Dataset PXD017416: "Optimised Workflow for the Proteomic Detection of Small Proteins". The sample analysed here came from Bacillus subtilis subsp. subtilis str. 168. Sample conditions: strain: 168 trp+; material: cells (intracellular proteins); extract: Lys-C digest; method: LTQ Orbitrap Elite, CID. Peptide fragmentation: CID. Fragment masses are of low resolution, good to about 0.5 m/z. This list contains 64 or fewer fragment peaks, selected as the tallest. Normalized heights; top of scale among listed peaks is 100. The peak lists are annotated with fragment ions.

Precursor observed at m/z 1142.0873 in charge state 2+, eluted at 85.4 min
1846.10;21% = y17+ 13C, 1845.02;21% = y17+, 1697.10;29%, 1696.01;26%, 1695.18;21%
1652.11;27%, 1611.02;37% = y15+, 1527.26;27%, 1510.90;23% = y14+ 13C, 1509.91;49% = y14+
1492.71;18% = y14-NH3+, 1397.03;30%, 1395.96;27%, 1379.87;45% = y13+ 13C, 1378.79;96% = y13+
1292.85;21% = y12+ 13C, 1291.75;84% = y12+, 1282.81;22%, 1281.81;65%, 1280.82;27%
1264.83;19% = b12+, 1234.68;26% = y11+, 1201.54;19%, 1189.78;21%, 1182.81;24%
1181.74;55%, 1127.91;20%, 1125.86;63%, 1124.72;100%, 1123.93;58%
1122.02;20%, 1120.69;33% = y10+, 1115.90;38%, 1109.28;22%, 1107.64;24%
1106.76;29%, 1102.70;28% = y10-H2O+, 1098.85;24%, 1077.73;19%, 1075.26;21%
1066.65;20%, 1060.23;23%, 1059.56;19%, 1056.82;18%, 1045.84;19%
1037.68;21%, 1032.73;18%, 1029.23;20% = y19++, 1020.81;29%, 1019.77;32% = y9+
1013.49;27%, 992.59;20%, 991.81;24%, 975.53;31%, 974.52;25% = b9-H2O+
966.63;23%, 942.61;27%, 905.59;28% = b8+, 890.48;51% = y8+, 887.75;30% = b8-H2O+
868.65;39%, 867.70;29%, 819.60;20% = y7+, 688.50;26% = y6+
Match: ILLVYATMSGNTEAMADLIEK - 99%
Mods: none; Formula: C100H167N23O33S2; Theoretical neutral mass: 2282.1538 Da; Explained intensity: 38%; From protein: Probable flavodoxin 2 (ykuP, O34589); Observed mass: 2282.160 Da; Residues whose order the peaks leave open: L3-V4, Y5-A6, A16-K21